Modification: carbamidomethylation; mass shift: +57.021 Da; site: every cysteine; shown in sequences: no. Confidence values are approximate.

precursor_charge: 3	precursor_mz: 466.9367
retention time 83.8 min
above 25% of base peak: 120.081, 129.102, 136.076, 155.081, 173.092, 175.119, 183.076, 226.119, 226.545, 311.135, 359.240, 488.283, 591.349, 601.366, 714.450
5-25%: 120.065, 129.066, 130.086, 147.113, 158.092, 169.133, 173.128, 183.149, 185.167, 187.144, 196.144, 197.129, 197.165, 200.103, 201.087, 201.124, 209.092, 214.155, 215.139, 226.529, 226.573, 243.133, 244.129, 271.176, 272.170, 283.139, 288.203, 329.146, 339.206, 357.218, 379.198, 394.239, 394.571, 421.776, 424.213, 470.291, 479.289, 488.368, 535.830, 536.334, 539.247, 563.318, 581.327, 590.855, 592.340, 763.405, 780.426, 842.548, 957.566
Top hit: EAQIDKLLEALR
Estimated probability: 0.99
Modified residues: none | Chemical formula: C61H107N17O20 | Calculated monoisotopic mass: 1397.7878 Da | Mass error: +0.3 ppm | Share of listed intensity explained: 55% | Bonds covered: 10 of 11 | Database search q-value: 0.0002 | Species: Fervidobacterium pennivorans | Measured neutral mass: 1397.788 Da
Fragment ions: 488.283: y4, 601.366: y5, 714.450: y6, 311.135: b3-H2O, 359.240: y3, 175.119: y1, 183.076: b2-H2O, 591.349: y10-NH3(2+), 173.092: a2, 957.566: y8, 244.129: internal-DK, 780.426: b7-H2O, 421.776: y7(2+), 288.203: y2, 200.103: internal-AQ, 536.334: y9(2+) 13C, 201.087: b2, 842.548: y7, 535.830: y9(2+), 479.289: y8(2+), 215.139: internal-LE-CO, 243.133: internal-LE, 158.092: y1-NH3, 329.146: b3, 271.176: y2-NH3, 539.247: b5-H2O, 590.855: y10-H2O(2+)

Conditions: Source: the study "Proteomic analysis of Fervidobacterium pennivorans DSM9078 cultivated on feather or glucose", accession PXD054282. The sample was sourced from Fervidobacterium pennivorans DSM 9078. Conditions of this sample: strain: DSM 9078; genome: CP003260. Enzymatic digestion was performed using trypsin. The instrument in this experiment was Orbitrap Exploris 480.